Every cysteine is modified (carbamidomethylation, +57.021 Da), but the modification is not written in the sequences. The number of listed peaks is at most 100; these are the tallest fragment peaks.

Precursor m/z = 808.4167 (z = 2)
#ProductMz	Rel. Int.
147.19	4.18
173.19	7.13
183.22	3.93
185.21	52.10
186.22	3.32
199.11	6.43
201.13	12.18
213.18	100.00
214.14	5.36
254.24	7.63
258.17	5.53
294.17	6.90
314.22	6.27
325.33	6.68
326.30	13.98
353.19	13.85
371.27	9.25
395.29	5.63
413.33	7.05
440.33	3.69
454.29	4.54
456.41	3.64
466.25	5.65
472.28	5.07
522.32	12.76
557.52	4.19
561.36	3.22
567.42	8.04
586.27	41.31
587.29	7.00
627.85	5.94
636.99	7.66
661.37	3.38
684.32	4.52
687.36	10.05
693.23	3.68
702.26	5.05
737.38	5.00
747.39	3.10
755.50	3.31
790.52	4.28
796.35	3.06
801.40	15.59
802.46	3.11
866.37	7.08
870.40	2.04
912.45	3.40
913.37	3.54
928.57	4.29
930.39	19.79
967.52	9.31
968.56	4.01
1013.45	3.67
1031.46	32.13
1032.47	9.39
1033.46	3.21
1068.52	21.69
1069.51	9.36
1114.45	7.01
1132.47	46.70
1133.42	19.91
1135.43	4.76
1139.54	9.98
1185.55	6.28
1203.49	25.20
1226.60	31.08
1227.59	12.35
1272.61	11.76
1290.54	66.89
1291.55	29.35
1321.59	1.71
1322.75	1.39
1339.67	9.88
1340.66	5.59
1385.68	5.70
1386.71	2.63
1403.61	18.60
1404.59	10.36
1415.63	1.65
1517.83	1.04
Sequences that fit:
  VLISATTENTYLM[+31.9898]K [fairly confident, 85%]
Elemental formula: C70H118N16O25S
Theoretical neutral mass: 1614.8175 Da
Precursor error: +0.8 ppm
Cleavages seen: 10 of 13
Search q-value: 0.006
Precursor neutral mass: 1614.819 Da
Order taken from the database: V1-L2, Y11-M13
Peak identities: 147.19 y(1); 185.21 a(2); 213.18 b(2); 326.30 b(3); 395.29 b(4)-H2O; 413.33 b(4); 466.25 b(5)-H2O; 567.42 b(6)-H2O; 586.27 y(4); 587.29 y(4) iso1; 687.36 y(5); 702.26 y(12)^2+; 801.40 y(6); 802.46 y(6) iso1; 913.37 y(7)-NH3; 930.39 y(7); 1031.46 y(8); 1032.47 y(8) iso1; 1114.45 y(9)-H2O; 1132.47 y(9); 1133.42 y(9) iso1; 1185.55 y(10)-H2O; 1203.49 y(10); 1272.61 y(11)-H2O; 1290.54 y(11); 1291.55 y(11) iso1; 1385.68 y(12)-H2O; 1403.61 y(12); 1404.59 y(12) iso1

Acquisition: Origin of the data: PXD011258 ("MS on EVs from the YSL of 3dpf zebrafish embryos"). The sample was prepared from Danio rerio. The sample: material: extracellular vesicles. Digestion was done with trypsin. Note that the data were acquired on LTQ Orbitrap with HCD fragmentation. MS2 resolution: low (0.5 m/z tolerance).